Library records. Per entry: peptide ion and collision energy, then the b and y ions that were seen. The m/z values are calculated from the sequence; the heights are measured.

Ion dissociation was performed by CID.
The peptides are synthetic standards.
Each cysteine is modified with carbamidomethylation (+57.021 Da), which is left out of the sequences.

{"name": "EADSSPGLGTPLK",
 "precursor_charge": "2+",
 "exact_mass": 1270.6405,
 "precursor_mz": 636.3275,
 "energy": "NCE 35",
 "m_z": [357.250,391.742,403.146,435.258,458.297,478.774,490.178,515.319,536.288,571.806,628.403,685.424,757.336,782.477,814.358,869.509,915.405,956.541,1071.568,1125.542],
 "abundance": [210,40,20,20,80,30,120,310,20,10,30,50,60,999,20,140,70,160,100,10],
 "label": ["y3","y8^2+","b4","y9^2+","y4","y10^2+","b5","y5","y11^2+","y12^2+","y6","y7","b8","y8","b9","y9","b10","y10","y11","b12"]}

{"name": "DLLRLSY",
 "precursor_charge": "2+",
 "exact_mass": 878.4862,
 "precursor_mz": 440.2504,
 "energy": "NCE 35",
 "m_z": [182.081,229.118,269.113,269.653,326.195,349.713,382.197,498.303,611.388,651.382,698.420,764.466],
 "abundance": [410,20,659,20,20,60,100,160,999,50,909,10],
 "label": ["y1","b2","y2","y4^2+","y5^2+","b6^2+","y3","b4","b5","y5","b6","y6"]}

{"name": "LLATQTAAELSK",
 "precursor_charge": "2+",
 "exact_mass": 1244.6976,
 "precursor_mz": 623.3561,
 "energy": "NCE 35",
 "m_z": [227.175,234.145,298.213,347.229,399.260,424.230,474.753,476.271,510.272,527.319,547.309,566.814,618.346,699.404,719.393,770.441,847.452,899.483,948.500,1012.567,1019.537,1099.599,1132.621],
 "abundance": [276,86,121,121,86,34,34,172,103,121,207,52,69,52,500,52,310,69,431,86,999,34,17],
 "label": ["b2","y2","b3","y3","b4","y8^2+","y9^2+","y4","y10^2+","b5","y5","y11^2+","y6","b7","y7","b8","y8","b9","y9","b10","y10","b11","y11"]}

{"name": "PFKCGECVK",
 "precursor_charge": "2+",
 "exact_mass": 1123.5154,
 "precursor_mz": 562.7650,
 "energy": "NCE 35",
 "m_z": [245.128,246.181,296.642,360.163,373.223,376.657,406.212,440.178,489.712,514.239,533.254,535.254,590.276,592.276,719.318,752.307,879.349,880.402,978.417,1027.470],
 "abundance": [180,40,20,40,160,30,200,410,200,639,320,250,40,330,190,999,70,769,320,110],
 "label": ["b2","y2","y5^2+","b6^2+","b3","y6^2+","y3","b7^2+","b8^2+","y8^2+","b4","y4","b5","y5","b6","y6","b7","y7","b8","y8"]}

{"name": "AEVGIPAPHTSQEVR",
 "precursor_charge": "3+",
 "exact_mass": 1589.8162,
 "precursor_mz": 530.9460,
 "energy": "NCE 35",
 "m_z": [201.087,300.155,357.177,470.261,477.244,512.762,561.289,618.321,646.341,695.875],
 "abundance": [100,50,20,240,20,30,999,60,500,709],
 "label": ["b2","b3","b4","b5","y8^2+","y9^2+","y10^2+","y5","y12^2+","y13^2+"]}

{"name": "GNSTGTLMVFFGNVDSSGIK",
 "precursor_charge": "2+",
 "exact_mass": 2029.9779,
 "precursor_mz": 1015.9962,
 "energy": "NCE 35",
 "m_z": [317.218,404.250,491.282,512.259,585.793,606.309,631.305,705.378,762.345,807.913,819.421,861.413,876.442,886.948,930.464,987.485,1023.511,1155.550,1170.579,1212.572,1269.647,1326.615,1400.688,1425.683,1513.772,1540.710,1614.820,1671.841,1714.774,1884.880],
 "abundance": [10,20,80,10,10,120,30,70,40,30,150,120,549,30,60,40,290,100,999,50,460,20,390,50,110,40,20,30,10,30],
 "label": ["y3","y4","y5","y10^2+","y11^2+","y6","b7","y7","b8","y15^2+","y8","b9","y9","y17^2+","y18^2+","y19^2+","y10","b11","y11","b12","y12","b13","y13","b14","y14","b15","y15","y16","b17","b19"]}